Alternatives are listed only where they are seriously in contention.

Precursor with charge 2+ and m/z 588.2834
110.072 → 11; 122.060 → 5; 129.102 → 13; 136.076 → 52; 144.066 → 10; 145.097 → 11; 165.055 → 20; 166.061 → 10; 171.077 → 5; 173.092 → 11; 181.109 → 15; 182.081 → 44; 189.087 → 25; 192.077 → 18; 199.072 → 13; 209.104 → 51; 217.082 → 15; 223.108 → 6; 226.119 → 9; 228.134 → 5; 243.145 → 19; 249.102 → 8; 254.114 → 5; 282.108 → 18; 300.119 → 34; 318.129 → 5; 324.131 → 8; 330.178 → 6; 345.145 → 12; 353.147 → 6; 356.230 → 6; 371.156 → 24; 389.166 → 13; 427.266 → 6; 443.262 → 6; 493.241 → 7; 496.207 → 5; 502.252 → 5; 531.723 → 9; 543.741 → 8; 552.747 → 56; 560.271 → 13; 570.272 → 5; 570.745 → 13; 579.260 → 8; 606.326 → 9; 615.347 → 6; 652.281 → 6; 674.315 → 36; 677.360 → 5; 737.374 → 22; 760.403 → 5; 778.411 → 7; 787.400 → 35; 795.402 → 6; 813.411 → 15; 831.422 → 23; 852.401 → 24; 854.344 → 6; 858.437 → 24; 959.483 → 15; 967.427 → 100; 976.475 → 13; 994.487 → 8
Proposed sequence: DTTAINKSYY
Match confidence: 99%
Lower-ranked matches: n/a
PTMs: none
Molecular formula: C52H78N12O19
Backbone bonds with an ion: 7 of 9
Protein: Rho guanine nucleotide exchange factor 7 (ARHGEF7, Q14155)
Location: 263-272
Organism: Homo sapiens
Observed mass: 1174.552 Da
Order not fixed by the main ion series: D1-T2, K7-S8
Marked peaks:
imm Y: 136.08
internal-TA-CO: 145.10
internal-TA: 173.09
y1: 182.08
a2: 189.09
b2-H2O: 199.07
b2: 217.08
internal-IN: 228.13
internal-NK: 243.15
b3-H2O: 300.12
b3: 318.13
internal-NKS: 330.18
y2: 345.15
internal-INK: 356.23
b4-H2O: 371.16
b4: 389.17
internal-AINK: 427.27
internal-INKS: 443.26
internal-NKSY: 493.24
b5: 502.25
y4: 560.27
y5: 674.32
y6: 787.40
b8-H2O: 813.41
b8: 831.42
y7: 858.44
y8: 959.48
b9-H2O: 976.48
b9: 994.49

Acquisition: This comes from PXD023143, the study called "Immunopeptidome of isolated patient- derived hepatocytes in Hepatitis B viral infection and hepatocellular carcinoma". Taxonomy: Homo sapiens. Recorded for this sample: extract: HLA-I bound peptides (immunoprecipitation). Measurement was carried out with no protease digestion. Mass spectrometer Orbitrap Fusion Lumos, fragmentation HCD.